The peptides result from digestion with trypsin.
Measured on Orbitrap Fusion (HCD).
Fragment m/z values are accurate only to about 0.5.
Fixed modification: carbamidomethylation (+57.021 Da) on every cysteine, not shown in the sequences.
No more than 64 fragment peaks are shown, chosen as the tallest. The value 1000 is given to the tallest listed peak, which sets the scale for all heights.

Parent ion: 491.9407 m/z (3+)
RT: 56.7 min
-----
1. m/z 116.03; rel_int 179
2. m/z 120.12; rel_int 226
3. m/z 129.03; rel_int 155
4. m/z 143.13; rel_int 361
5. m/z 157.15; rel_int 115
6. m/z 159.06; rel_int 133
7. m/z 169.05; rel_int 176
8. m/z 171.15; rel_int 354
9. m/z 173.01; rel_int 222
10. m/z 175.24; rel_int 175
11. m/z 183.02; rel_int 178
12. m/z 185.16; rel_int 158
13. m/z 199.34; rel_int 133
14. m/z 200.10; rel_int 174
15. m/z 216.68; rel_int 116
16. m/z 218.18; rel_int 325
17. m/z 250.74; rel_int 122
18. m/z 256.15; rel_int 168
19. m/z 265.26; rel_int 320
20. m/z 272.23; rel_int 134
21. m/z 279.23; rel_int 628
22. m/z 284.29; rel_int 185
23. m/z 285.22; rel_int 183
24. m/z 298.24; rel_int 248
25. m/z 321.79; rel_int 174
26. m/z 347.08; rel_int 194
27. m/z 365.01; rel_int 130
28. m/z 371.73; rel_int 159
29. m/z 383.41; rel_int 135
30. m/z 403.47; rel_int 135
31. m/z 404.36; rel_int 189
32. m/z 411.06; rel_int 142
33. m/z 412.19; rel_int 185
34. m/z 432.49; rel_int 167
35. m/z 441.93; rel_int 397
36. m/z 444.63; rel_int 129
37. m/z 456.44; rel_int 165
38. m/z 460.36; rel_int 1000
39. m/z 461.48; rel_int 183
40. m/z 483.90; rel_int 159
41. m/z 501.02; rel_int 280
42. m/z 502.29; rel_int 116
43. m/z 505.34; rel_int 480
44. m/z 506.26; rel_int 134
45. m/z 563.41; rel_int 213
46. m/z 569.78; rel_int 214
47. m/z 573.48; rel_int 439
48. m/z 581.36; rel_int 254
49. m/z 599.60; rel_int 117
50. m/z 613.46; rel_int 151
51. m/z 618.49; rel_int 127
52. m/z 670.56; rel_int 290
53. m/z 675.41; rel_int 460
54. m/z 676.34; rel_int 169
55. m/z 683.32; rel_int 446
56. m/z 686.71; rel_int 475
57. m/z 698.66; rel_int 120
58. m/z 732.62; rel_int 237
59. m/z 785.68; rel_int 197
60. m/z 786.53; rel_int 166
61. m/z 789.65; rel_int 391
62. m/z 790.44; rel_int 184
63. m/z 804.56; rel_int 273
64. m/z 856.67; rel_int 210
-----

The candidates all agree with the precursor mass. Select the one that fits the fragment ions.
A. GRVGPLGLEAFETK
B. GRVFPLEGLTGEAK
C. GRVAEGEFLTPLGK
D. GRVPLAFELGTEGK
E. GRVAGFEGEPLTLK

It is B, GRVFPLEGLTGEAK. Compare the matched b and y ions: 5 for A, 13 for B, 4 for C, 2 for D and 3 for E.

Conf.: high
Peak annotations:
120.12: Imm-F
157.15: b3++
218.18: y2
279.23: b5++
347.08: y3
404.36: y4
460.36: b4
461.48: b4 M+1
505.34: y5
506.26: y5 M+1
581.36: y11++
618.49: y6
670.56: b6
675.41: y7
676.34: y7 M+1
804.56: y8
856.67: b8